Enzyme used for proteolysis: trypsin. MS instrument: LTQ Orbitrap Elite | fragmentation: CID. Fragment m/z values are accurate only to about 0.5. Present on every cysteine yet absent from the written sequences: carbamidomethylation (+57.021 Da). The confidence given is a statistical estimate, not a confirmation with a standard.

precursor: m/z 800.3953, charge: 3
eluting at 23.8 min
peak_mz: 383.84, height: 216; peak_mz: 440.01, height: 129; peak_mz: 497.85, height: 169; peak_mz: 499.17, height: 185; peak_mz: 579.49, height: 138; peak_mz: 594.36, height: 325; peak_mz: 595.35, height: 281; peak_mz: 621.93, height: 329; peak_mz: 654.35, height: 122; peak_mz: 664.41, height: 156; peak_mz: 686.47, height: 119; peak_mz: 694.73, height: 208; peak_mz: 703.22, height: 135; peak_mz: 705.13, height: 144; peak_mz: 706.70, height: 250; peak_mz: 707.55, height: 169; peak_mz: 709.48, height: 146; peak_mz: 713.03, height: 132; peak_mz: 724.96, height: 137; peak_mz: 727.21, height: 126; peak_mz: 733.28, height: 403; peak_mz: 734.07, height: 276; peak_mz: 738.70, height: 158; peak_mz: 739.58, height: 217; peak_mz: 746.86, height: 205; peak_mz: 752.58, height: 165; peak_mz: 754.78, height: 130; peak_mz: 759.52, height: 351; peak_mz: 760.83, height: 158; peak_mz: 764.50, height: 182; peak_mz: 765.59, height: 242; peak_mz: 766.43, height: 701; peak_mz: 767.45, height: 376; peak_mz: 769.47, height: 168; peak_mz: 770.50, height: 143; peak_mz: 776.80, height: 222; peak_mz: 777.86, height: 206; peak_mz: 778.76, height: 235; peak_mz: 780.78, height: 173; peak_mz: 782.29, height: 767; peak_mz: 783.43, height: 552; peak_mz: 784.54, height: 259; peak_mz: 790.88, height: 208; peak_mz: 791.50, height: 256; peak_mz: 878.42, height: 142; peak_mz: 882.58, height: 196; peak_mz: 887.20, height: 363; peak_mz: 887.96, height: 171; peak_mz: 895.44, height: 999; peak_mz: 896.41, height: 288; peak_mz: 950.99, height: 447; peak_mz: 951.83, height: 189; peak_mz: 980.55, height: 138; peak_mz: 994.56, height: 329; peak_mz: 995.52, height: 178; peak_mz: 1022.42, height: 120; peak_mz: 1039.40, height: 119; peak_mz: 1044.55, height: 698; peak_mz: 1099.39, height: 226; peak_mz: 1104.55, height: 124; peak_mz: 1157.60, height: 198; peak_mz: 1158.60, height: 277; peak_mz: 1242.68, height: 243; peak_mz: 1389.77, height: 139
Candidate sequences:
- ALQGEKGVVECAYVEGDGKYAR - very high, 99%
Molecular formula: C103H163N29O35S
Precursor mass error: +2.2 ppm
Matched intensity: 37%
Cleavages seen: 9 of 21
Stretches of unproven order: A1-E5, G7-V9, E10-A12, G18-R22
Peak annotations: b5 = 499.17, y10^2+ = 579.49, y5 = 594.36, b12^2+ = 621.93, b13^2+ = 703.22, y6 = 709.48, y13^2+ = 759.52, y7 = 766.43, y7 isotope = 767.45, b9 = 882.58, y16^2+ = 887.20, y8 = 895.44, y8 isotope = 896.41, y17^2+ = 950.99, y9 = 994.56, y9 isotope = 995.52, y10 = 1157.60, b12 = 1242.68